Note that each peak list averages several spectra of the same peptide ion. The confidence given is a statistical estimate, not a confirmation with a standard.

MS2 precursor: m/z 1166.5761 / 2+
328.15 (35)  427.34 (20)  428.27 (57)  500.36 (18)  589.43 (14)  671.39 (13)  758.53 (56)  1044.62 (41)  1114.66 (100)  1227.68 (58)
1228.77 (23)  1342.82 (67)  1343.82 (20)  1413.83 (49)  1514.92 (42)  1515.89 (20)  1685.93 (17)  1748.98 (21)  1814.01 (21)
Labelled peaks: a5 at 427.34, y4 at 428.27, b7 at 671.39, y8 at 758.53, y12 at 1114.66, y13 at 1227.68, y13 M+1 at 1228.77, y14 at 1342.82, y14 M+1 at 1343.82, y15 at 1413.83, y16 at 1514.92, y16 M+1 at 1515.89, y18 at 1748.98
Proposed sequence: AGNLVESM[Oxidation]TADLAGEVTSAAGPVR (prob. 0.90)
Molecular formula: C96H162N28O37S
Theoretical neutral mass: 2331.1376 Da
Bonds covered: 9 of 23

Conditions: The sample material stems from Zea mays. Fragmented using HCD. Fragment tolerance: 0.5 m/z.